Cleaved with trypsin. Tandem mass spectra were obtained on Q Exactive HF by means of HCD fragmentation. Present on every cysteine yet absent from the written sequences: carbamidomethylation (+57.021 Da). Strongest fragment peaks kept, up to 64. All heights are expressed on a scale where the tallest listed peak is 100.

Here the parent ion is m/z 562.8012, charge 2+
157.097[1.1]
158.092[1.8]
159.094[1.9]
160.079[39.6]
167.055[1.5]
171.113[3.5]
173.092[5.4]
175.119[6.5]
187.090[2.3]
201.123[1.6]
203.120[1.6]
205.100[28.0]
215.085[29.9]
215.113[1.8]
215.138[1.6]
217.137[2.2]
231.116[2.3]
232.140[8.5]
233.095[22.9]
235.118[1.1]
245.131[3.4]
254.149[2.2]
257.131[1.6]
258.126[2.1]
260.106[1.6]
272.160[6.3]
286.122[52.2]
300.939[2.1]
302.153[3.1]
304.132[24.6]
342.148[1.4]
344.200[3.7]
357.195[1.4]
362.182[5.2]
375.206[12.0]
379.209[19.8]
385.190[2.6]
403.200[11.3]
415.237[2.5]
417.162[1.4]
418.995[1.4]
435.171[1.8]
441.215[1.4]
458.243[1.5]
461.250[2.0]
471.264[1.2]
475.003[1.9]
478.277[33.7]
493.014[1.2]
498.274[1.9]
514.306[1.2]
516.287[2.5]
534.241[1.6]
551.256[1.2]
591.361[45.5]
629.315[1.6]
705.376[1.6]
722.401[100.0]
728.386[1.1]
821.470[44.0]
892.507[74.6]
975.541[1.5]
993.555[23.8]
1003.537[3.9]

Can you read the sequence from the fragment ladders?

The precursor appears at m/z 562.8012 with charge 2+; its neutral mass is 1123.588 Da.

Starting from water plus a proton (19.018), the y series reads from the C-terminus:
y1 175.119: +156.101 = R
y2 232.140: +57.021 = G
y3 379.209: +147.069 = F
y4 478.277: +99.068 = V
y5 591.361: +113.084 = L/I
y6 722.401: +131.040 = M
y7 821.470: +99.069 = V
y8 892.507: +71.037 = A
y9 993.555: +101.048 = T
MH+ exceeds the last y ion by 131.04, corresponding to M

b series | from N-terminus | start H+ (1.007):
b2 233.095: +232.088 = a mass that would fit M + T
b3 304.132: +71.037 = A
b4 403.200: +99.068 = V
b5 534.241: +131.041 = M

The peptide comes out as MTAVMLVFGR, calculated mass 1123.588 Da. Telling L from I takes more than these masses.

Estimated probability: 99%
Fragment annotation:
158.09  y1-NH3
171.11  AV internal
173.09  TA internal
175.12  y1
203.12  VM-CO internal
205.10  a2
215.09  b2-H2O
215.11  y2-NH3
217.14  ML-CO internal
231.12  VM internal
232.14  y2
233.10  b2
245.13  ML internal
254.15  TAV-H2O internal
272.16  TAV internal
286.12  b3-H2O
302.15  AVM internal
304.13  b3
344.20  VML internal
362.18  y3-NH3
375.21  a4
379.21  y3
385.19  b4-H2O
403.20  b4
415.24  AVML internal
461.25  y4-NH3
478.28  y4
534.24  b5
591.36  y5
629.32  b6-H2O
705.38  y6-NH3
722.40  y6
728.39  b7-H2O
821.47  y7
892.51  y8
975.54  y9-H2O
993.56  y9